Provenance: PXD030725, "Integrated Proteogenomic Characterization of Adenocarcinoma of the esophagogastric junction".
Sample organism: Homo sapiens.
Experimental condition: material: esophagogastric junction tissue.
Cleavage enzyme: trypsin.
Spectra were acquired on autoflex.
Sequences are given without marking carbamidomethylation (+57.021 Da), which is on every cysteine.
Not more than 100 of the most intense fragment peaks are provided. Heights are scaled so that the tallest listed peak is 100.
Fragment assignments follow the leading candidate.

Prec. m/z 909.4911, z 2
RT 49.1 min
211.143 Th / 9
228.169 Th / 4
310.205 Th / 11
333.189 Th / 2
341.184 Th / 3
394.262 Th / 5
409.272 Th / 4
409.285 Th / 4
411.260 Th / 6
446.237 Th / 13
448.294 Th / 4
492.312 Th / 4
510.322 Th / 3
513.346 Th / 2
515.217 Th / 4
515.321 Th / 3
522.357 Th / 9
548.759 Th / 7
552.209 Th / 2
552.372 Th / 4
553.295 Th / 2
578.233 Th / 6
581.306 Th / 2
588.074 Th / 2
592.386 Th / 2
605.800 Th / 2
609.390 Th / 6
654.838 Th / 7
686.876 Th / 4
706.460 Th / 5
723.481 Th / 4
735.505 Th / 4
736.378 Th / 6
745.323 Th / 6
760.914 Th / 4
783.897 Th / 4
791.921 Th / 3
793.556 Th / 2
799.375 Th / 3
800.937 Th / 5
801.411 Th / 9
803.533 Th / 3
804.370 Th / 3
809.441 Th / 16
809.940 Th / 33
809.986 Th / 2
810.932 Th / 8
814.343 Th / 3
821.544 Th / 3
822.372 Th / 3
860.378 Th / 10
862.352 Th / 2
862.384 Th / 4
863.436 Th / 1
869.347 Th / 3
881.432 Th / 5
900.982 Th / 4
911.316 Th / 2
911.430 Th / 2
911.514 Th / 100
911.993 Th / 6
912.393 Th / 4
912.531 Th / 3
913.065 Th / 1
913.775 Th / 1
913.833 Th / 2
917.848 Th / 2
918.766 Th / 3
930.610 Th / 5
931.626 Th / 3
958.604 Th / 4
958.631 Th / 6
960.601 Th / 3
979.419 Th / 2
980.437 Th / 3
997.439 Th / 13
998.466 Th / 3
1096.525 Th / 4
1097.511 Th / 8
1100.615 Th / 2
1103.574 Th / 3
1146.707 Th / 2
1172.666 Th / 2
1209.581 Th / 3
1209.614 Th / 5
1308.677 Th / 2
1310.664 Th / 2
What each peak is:
ion	m/z
y15^2	809.44
y9	997.44
y4	446.24
y8	860.38
y10^2	548.76
y12^2	654.84
b4	411.26
b6	609.39
b15^2	800.94
a9	930.61
b9	958.60
b13^2	686.88
y14^2	760.91
b5-H2O	492.31
prec-NH3^2	900.98
y10	1096.53
b5	510.32
b8-H2O	803.53
b15-H2O^2	791.92
y9-NH3	980.44
b8	821.54
y11	1209.58
a8	793.56
y9-H2O	979.42
y12	1308.68
Proposed peptide: SLPLVVIVHGNQDNNAK
Confidence: 99%
PTMs: none; Chemical formula: C79H132N24O25; Theoretical neutral mass: 1816.9795 Da; Share of listed intensity explained: 28%; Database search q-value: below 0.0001; Protein: Signal transducer and activator of transcription 6 (STAT6, P42226); Location: 407-423; Protein's organism: Homo sapiens; Observed mass: 1816.968 Da; Peptide ends: one end was not made by the enzyme